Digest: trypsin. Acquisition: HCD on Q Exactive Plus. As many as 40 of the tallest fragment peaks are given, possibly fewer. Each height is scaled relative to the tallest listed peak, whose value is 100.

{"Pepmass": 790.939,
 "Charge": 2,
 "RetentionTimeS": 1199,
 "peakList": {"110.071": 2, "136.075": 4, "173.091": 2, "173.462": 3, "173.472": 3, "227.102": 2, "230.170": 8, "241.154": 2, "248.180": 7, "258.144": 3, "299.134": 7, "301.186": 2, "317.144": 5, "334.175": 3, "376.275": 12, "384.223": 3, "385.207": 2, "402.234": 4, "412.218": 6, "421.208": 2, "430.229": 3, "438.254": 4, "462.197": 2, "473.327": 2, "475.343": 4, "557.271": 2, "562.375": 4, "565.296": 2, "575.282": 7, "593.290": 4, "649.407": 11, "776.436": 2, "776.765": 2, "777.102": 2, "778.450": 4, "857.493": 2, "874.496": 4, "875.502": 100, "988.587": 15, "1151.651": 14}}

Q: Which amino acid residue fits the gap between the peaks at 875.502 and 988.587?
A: The two peaks differ by 113.085; this matches leucine or isoleucine (L/I), residue mass 113.084.

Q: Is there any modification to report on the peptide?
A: Yes, it is modified: a TMT 6/10/11-plex tag on K13.

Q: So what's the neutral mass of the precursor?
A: A neutral mass of 1579.863 Da follows from (m/z − 1.00728) × 2.

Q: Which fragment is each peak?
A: {"y1 +K[TMT6plex]": 376.275, "y2 +V": 475.343, "y3 +S": 562.375, "y4 +S": 649.407, "y5 +E": 778.450, "y6 +P": 875.502, "y6 2+": 438.254, "y7 +L": 988.587, "y8 +Y": 1151.651, "b2 +TA": 173.091, "b4 +SG": 317.144, "b5 +I": 430.229, "b6 +Y": 593.290, "y6-H2O": 857.493, "b4-H2O": 299.134, "b5-H2O": 412.218, "b6-H2O": 575.282, "a5": 402.234, "a6": 565.296, "int PE": 227.102, "int SGI": 258.144, "int GIY": 334.175, "int SGIY": 421.208, "immonium Y": 136.075, "cleaved tag": 230.170}

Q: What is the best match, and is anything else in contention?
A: TASGIYLPESSVK[TMT6plex]
Posterior probability: 0.99